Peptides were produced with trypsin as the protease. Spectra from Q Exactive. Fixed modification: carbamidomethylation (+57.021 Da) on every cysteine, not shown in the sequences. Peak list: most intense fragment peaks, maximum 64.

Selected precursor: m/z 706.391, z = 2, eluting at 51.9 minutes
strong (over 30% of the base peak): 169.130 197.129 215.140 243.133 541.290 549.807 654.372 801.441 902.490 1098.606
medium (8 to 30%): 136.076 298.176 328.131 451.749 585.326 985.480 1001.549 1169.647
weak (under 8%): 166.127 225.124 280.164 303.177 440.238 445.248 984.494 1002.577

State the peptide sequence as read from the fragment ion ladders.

Precursor m/z 706.391, charge 2+, neutral mass 1410.767 Da.

The y-ion series, read from the C-terminus, with a start of 19.018 (water plus a proton):
y ion 303.177: +284.159 = a gap that could be Q + R
y ion 440.238: +137.061 = H
y ion 541.290: +101.052 = T
y ion 654.372: +113.082 = L/I
y ion 801.441: +147.069 = F
y ion 902.490: +101.049 = T
y ion 1001.549: +99.059 = V
y ion 1098.606: +97.057 = P
y ion 1169.647: +71.041 = A
From the end of the y ladder to the whole peptide (MH+): 242.13 = a gap that could be E + L/I, or K + N

Combined: <242.13>APVTFLTH<284.159>. These steps give only the mass of each gap. Mass does not tell L from I, so L stands for either.

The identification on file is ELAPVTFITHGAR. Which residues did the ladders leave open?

- EL: calculated 242.127, observed 242.13
- GAR: calculated 284.160, observed 284.159
The peptide's calculated mass is 1410.762 Da.

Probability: 99%
Assignments: PV internal at 197.129, a2 at 215.140, b2-H2O at 225.124, b2 at 243.133, PVT-H2O internal at 280.164, PVT internal at 298.176, y3 at 303.177, y4 at 440.238, PVTF internal at 445.248, y8++ at 451.749, y5 at 541.290, y10++ at 549.807, y11++ at 585.326, y6 at 654.372, y7 at 801.441, y8 at 902.490, y9 at 1001.549, y10 at 1098.606, y11 at 1169.647